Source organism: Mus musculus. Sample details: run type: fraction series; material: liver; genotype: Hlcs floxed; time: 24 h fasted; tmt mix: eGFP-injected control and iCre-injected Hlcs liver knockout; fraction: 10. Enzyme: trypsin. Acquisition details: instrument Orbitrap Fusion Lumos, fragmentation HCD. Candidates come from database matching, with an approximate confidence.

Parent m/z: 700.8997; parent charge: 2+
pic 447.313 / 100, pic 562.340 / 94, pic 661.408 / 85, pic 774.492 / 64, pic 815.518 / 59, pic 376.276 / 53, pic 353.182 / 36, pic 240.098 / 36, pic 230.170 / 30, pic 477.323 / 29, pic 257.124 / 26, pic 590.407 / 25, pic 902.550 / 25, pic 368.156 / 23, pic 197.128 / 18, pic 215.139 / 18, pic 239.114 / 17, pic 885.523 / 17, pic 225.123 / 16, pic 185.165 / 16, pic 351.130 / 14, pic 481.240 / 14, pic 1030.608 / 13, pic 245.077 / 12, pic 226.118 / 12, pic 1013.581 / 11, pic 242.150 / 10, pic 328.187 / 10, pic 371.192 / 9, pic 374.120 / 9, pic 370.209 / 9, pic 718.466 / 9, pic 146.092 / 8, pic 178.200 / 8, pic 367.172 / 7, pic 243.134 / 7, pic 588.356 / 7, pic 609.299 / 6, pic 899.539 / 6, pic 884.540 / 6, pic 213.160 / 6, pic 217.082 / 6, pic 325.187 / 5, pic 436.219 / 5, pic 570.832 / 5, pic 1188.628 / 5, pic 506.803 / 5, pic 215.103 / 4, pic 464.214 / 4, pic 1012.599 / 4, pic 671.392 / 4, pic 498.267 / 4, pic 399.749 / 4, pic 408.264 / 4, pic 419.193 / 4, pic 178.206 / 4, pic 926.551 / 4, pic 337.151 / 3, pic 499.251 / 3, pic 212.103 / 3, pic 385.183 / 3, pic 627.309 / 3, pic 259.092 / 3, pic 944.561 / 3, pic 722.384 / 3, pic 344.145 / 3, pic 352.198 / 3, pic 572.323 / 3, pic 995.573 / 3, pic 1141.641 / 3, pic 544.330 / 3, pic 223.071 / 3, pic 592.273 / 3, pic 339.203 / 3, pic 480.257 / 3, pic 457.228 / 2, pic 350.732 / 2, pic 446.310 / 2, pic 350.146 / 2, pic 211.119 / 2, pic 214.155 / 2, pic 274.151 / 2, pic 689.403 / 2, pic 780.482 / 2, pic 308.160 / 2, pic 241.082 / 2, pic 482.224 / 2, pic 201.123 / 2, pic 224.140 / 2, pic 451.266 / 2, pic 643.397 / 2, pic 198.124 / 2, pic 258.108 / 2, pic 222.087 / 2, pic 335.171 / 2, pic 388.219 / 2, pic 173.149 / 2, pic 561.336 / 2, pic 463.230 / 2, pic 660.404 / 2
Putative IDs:
1. ELQQQLVDAK[TMT6plex]: 99%
Mods: a TMT 6/10/11-plex tag on K10; Calculated mass: 1399.7874 Da; Measured neutral mass: 1399.785 Da
Peak identities:
- y1, 376.276
- y2, 447.313
- y3, 562.340
- y4, 661.408
- y5, 774.492
- y6, 902.550
- y7, 1030.608
- b2, 243.134
- b3, 371.192
- b4, 499.251
- b5, 627.309
- y3-H2O, 544.330
- y4-H2O, 643.397
- y6-H2O, 884.540
- y6-NH3, 885.523
- y7-H2O, 1012.599
- y7-NH3, 1013.581
- y7-H2O²⁺, 506.803
- y8-NH3, 1141.641
- y8-H2O²⁺, 570.832
- b2-H2O, 225.123
- b3-H2O, 353.182
- b4-H2O, 481.240
- b4-NH3, 482.224
- b5-H2O, 609.299
- b6-H2O, 722.384
- a2, 215.139
- internal-LV-CO, 185.165
- internal-LV, 213.160
- internal-LQ-CO, 214.155
- internal-VD, 215.103
- internal-LQ, 242.150
- internal-QQ, 257.124
- internal-LVD, 328.187
- internal-LQQ, 370.209
- internal-QQQ, 385.183
- internal-LQQQ, 498.267
- cleaved tag, 230.170